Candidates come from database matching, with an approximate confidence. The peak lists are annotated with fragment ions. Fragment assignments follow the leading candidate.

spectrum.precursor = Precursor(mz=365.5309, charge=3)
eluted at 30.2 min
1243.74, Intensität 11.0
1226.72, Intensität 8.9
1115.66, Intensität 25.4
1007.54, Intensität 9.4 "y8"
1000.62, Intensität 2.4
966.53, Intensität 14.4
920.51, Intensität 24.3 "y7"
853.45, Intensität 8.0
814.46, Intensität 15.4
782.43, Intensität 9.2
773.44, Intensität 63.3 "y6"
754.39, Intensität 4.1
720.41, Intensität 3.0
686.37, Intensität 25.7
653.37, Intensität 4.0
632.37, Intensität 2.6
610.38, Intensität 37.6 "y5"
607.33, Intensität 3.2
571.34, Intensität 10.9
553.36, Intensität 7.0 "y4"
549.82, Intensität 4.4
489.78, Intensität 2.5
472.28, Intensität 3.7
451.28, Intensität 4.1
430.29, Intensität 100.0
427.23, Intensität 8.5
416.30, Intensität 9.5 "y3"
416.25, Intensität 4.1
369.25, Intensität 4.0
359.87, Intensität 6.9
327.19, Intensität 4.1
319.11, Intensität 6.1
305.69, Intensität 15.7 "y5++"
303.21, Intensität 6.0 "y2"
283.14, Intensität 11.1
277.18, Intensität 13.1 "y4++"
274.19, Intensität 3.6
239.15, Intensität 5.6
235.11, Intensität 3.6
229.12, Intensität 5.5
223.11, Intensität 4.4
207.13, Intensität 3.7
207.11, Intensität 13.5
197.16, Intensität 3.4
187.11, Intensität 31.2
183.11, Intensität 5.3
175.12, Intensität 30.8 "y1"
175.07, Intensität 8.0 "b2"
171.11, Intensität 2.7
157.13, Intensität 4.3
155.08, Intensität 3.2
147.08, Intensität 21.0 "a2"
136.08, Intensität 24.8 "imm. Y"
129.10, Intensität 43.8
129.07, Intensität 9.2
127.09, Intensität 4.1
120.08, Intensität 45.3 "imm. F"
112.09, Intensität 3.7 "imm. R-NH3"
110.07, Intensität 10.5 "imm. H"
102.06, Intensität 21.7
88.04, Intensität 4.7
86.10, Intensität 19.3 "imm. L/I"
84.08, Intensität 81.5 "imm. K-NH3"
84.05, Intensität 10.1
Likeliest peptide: SSFYGHLKR, probability 99%
PTMs: none; Calculated monoisotopic mass: 1093.5669 Da; Backbone bonds with an ion: 8 of 8; From protein: General transcription factor 3C polypeptide 1 (GTF3C1, Q12789); Location: 1121-1129; Order not shown by the fragments: none

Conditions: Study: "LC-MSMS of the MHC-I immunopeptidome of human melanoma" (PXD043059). Sample source (organism): Homo sapiens. Experimental condition: extract: MHC class I immunoprecipitated peptides. Undigested sample; no protease applied. Source instrument: orbitrap.